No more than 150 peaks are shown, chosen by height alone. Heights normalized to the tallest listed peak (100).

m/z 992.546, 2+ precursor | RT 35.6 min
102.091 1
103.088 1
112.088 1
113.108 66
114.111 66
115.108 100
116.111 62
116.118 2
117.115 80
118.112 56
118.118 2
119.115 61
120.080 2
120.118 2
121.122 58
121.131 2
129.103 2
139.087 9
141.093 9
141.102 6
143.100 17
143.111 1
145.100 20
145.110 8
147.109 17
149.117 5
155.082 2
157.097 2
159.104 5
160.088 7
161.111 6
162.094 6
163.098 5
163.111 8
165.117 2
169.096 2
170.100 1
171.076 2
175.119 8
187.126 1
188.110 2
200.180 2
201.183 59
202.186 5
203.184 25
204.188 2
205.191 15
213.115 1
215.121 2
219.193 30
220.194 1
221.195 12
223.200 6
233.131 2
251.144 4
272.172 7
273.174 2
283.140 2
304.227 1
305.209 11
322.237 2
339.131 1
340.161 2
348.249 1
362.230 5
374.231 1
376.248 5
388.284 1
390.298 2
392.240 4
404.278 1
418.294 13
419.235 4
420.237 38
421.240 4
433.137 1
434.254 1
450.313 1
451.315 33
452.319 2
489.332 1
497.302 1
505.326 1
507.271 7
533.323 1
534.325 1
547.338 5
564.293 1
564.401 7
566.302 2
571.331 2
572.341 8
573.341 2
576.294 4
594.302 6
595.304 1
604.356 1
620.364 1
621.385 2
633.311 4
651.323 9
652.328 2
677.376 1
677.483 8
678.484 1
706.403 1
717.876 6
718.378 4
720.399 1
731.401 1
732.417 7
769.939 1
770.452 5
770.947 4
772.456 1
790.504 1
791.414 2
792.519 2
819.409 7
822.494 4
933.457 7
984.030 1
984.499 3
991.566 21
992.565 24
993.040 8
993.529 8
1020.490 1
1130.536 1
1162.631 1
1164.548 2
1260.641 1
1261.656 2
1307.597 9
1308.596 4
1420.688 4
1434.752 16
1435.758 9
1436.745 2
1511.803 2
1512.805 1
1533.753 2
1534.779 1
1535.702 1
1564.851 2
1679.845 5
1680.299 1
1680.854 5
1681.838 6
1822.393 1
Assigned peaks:
* 451.315 = y1
* 564.401 = y2
* 677.483 = y3
* 792.519 = y4
* 1564.851 = y13
* 420.237 = b1
* 507.271 = b2
* 594.302 = b3
* 651.323 = b4
* 819.409 = b6
* 933.457 = b7
* 1020.490 = b8
* 1307.597 = b11
* 1420.688 = b12
* 1533.753 = b13
* 576.294 = b3-H2O
* 633.311 = b4-H2O
* 392.240 = a1
* 566.302 = a3
* 791.414 = a6
* 984.030 = p-NH3++
* 283.140 = PAN internal
* 340.161 = GPAN internal
* 113.108 = reporter
* 114.111 = reporter
* 115.108 = reporter
* 116.111 = reporter
* 116.118 = reporter
* 117.115 = reporter
* 118.112 = reporter
* 118.118 = reporter
* 119.115 = reporter
* 120.118 = reporter
* 121.122 = reporter
* 421.240 = b1 iso1
* 452.319 = y1 iso1
* 595.304 = b3 iso1
* 652.328 = b4 iso1
* 678.484 = y3 iso1
* 1308.596 = b11 iso1
Peptide call: (itraq8)-DSSGPANSTADLLK(itraq8) (confident)
Modified residues: an iTRAQ 8-plex tag on the N-terminus and an iTRAQ 8-plex tag on K14 | Neutral mass: 1983.077 Da | Stretches of unproven order: P5-A6, T9-A10
Looks chimeric with: (itraq8)-LEGQMGEDGNSIK(itraq8) (2+), giving b2 547.338, b3 604.356, b4 732.417, y5 822.494, b8 1164.548

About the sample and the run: The biological source of the sample is Homo sapiens. Recorded for this sample: material: uterosacral ligament connective tissue. The proteins underwent trypsin digestion. Instrument used: Q Exactive.